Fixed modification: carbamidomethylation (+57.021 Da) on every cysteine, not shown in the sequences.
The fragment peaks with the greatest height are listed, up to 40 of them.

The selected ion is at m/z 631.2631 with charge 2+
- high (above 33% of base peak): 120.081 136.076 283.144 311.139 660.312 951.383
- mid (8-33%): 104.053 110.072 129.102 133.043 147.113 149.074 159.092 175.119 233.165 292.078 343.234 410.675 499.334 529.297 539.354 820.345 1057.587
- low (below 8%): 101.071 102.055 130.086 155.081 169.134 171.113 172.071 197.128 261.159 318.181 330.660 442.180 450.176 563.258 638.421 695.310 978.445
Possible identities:
1. FYMCPLCDR (prob. 99%)
Modifications: only the fixed ones
Molecular formula: C54H80N14O15S3
Monoisotopic mass: 1260.5090 Da
Explained intensity: 68%
Precursor neutral mass: 1260.512 Da
Order not fixed by the main ion series: F1-Y2, C7-D8
Marked peaks: 120.081 imm(F) | 283.144 a2 | 660.312 y5 | 136.076 imm(Y) | 311.139 b2 | 951.383 y7 | 175.119 y1 | 820.345 y6 | 104.053 imm(M) | 133.043 imm(C(cam)) | 410.675 y6^2+ | 292.078 internal-MC | 330.660 y5^2+ | 563.258 y4 | 442.180 b3 | 450.176 y3

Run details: This sample is of Nematostella vectensis origin. Enzyme: trypsin. The peptide ions were fragmented by HCD; the mass spectrometer was Q Exactive.